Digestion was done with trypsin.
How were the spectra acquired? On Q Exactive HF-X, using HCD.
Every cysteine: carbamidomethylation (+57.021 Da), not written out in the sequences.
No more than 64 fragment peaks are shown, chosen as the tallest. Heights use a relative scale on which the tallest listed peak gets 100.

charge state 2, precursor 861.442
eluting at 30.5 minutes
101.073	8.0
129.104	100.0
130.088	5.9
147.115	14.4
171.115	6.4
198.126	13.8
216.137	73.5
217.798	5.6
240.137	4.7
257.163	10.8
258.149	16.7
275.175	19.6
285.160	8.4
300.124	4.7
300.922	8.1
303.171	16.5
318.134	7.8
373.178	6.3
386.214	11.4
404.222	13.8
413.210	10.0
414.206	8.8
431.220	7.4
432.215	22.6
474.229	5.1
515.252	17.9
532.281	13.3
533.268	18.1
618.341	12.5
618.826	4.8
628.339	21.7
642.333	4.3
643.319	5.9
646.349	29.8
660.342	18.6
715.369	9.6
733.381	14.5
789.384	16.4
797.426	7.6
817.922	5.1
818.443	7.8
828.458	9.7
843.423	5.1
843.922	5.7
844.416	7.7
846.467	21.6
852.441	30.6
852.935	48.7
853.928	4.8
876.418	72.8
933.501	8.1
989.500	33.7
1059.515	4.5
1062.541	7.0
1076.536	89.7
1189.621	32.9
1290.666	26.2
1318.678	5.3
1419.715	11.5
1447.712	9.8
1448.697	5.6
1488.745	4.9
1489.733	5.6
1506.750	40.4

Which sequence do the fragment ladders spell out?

Charge 2+ and m/z 861.442 put the neutral mass of the precursor at 1720.869 Da.

y series read C-terminus first; origin at water plus a proton (19.018):
y1 147.115: +128.097 = K
y2 275.175: +128.060 = Q
y3 404.222: +129.047 = E
y4 532.281: +128.059 = Q
y5 660.342: +128.061 = Q
y6 789.384: +129.042 = E
y7 876.418: +87.034 = S
y8 989.500: +113.082 = L/I
y9 1076.536: +87.036 = S
y10 1189.621: +113.085 = L/I
y11 1290.666: +101.045 = T
y12 1419.715: +129.049 = E
y13 1506.750: +87.035 = S
Intact peptide (MH+) less the final y ion: 215.13 = perhaps K + S (order unknown)

Starting from a proton (1.007), the b series reads from the N-terminus:
b2 216.137: +215.130 = perhaps K + S (order unknown)
b3 303.171: +87.034 = S
b4 432.215: +129.044 = E
b5 533.268: +101.053 = T
b6 646.349: +113.081 = L/I
b7 733.381: +87.032 = S
b8 846.467: +113.086 = L/I
b9 933.501: +87.034 = S
b10 1062.541: +129.040 = E
b(n) 1447.712: +385.171 = a gap that this step does not resolve
Spacing between the final b ion and MH+ minus water: 256.15 = perhaps K + Q (order unknown)

These steps get as far as [gap 215.130]SETLSLSEQQEQK, leaving the gaps open. Each L may be isoleucine.

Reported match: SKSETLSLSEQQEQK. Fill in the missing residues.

The gap of 215.130 is SK, calculated 215.127.
Calculated mass 1720.848 Da; observed 1720.869 Da.

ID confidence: 0.99
Interpreted peaks: 101.073 = imm Q, 129.104 = y1-H2O+, 130.088 = y1-NH3+, 147.115 = y1+, 198.126 = b2-H2O+, 216.137 = b2+, 257.163 = y2-H2O+, 258.149 = y2-NH3+, 275.175 = y2+, 285.160 = b3-H2O+, 300.124 = internal SET-H2O, 303.171 = b3+, 318.134 = internal SET, 404.222 = y3+, 414.206 = b4-H2O+, 431.220 = internal SETL, 432.215 = b4+, 515.252 = b5-H2O+, 532.281 = y4+, 533.268 = b5+, 628.339 = b6-H2O+, 642.333 = y5-H2O+, 643.319 = y5-NH3+, 646.349 = b6+, 660.342 = y5+, 715.369 = b7-H2O+, 733.381 = b7+, 789.384 = y6+, 817.922 = y14++, 828.458 = b8-H2O+, 846.467 = b8+, 852.441 = prec-H2O++, 852.935 = prec-NH3++, 876.418 = y7+, 933.501 = b9+, 989.500 = y8+, 1059.515 = y9-NH3+, 1062.541 = b10+, 1076.536 = y9+, 1189.621 = y10+, 1290.666 = y11+, 1419.715 = y12+, 1447.712 = b13+, 1488.745 = y13-H2O+, 1489.733 = y13-NH3+, 1506.750 = y13+